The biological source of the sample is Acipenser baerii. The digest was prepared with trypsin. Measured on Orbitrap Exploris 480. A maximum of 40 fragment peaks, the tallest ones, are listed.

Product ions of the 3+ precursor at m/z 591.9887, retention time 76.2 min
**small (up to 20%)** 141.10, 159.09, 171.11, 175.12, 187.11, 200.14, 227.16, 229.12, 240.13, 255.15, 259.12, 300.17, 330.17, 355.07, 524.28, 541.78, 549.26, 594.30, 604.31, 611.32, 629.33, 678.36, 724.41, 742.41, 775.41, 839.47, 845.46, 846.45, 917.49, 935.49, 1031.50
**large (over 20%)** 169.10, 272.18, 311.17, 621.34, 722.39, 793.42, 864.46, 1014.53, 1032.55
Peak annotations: 175.12 y1 | 524.28 y4 | 621.34 y5 | 311.17 y5^2 | 722.39 y6 | 793.42 y7 | 864.46 y8 | 935.49 y9 | 1032.55 y10 | 300.17 b2 | 629.33 b5 | 742.41 b6 | 839.47 b7 | 604.31 y5-17 | 775.41 y7-18 | 846.45 y8-18 | 917.49 y9-18 | 1014.53 y10-18 | 611.32 b5-18 | 724.41 b6-18 | 272.18 a2 | 141.10 int. PA-28 | 169.10 int. PA | 229.12 int. LD | 240.13 int. PAA | 330.17 int. LDT | 159.09 imm. W
Hits:
- WILDTLPAAATPTTFR - 99%
Modified residues: none
Theoretical neutral mass: 1772.9461 Da
Bonds covered: 10 of 15
Protein match: Vitellogenin (EOD39_13742, A0A662YPA3)
Residues: 322-337
Measured neutral mass: 1772.944 Da
Residues whose order the peaks leave open: W1-I2, L3-T5, T13-F15